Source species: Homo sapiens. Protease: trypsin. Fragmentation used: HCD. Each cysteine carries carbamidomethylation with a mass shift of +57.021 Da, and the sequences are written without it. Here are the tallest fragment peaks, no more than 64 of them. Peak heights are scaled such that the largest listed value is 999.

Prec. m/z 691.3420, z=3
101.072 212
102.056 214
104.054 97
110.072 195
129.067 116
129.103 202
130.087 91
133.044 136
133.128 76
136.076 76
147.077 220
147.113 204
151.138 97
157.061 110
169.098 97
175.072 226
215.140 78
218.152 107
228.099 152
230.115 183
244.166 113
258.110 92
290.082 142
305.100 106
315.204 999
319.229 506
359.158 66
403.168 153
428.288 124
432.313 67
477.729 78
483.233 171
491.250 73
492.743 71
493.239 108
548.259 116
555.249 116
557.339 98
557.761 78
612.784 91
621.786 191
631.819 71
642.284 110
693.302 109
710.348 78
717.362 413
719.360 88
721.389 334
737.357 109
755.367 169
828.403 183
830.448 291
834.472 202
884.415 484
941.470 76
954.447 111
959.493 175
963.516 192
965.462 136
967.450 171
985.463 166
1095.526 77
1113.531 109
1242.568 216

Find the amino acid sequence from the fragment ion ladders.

Precursor m/z 691.3420, charge 3+, neutral mass 2071.004 Da.

y ladder as read from the C-terminus, with water plus a proton (19.018) as the base:
y1 147.113: +128.095 = K
y2 218.152: +71.039 = A
y3 315.204: +97.052 = P
y4 428.288: +113.084 = L/I
y6 717.362: +289.074 = perhaps C(+57.02) + E (order unknown)
y7 830.448: +113.086 = L/I
y8 959.493: +129.045 = E
MH+ exceeds the last y ion by 1112.52, corresponding to a gap, not read here

The b ladder begins at 1.007 (a proton) and is read from the N-terminus:
b2 175.072: +174.065 = a mass that would fit S + S
b(n) 555.249: +380.177 = a gap, not read here
b(n) 642.284: +87.035 = S
b(n) 755.367: +113.083 = L/I
b(n) 884.415: +129.048 = E
b(n) 985.463: +101.048 = T
b(n) 1113.531: +128.068 = Q
b(n) 1242.568: +129.037 = E

Together the steps give [174.065 Da][380.177 Da]SLETQEL[289.074 Da]LPAK, with each open stretch written as its mass. I and L are not distinguished.

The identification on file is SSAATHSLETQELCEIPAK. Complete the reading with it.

174.065: SS, 174.064 by calculation
380.177: AATH, 380.181 by calculation
289.074: C[Carbamidomethyl]E, 289.073 by calculation
Calculated mass 2070.989 Da; observed 2071.004 Da.

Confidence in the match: 0.99
Ion assignments:
* 101.072 = immonium Q
* 102.056 = immonium E
* 110.072 = immonium H
* 129.103 = y1-H2O+
* 130.087 = y1-NH3+
* 133.044 = immonium C(cam)
* 147.077 = a2+
* 147.113 = y1+
* 157.061 = b2-H2O+
* 169.098 = internal PA
* 175.072 = b2+
* 218.152 = y2+
* 228.099 = b3-H2O+
* 230.115 = internal TQ
* 258.110 = internal QE
* 290.082 = internal CE
* 315.204 = y3+
* 359.158 = internal ETQ
* 403.168 = internal ELC
* 428.288 = y4+
* 493.239 = b10++
* 548.259 = b11-H2O++
* 555.249 = b6+
* 612.784 = b12-H2O++
* 621.786 = b12++
* 642.284 = b7+
* 717.362 = y6+
* 737.357 = b8-H2O+
* 755.367 = b8+
* 830.448 = y7+
* 884.415 = b9+
* 941.470 = y8-H2O+
* 954.447 = b18-H2O++
* 959.493 = y8+
* 967.450 = b10-H2O+
* 985.463 = b10+
* 1113.531 = b11+
* 1242.568 = b12+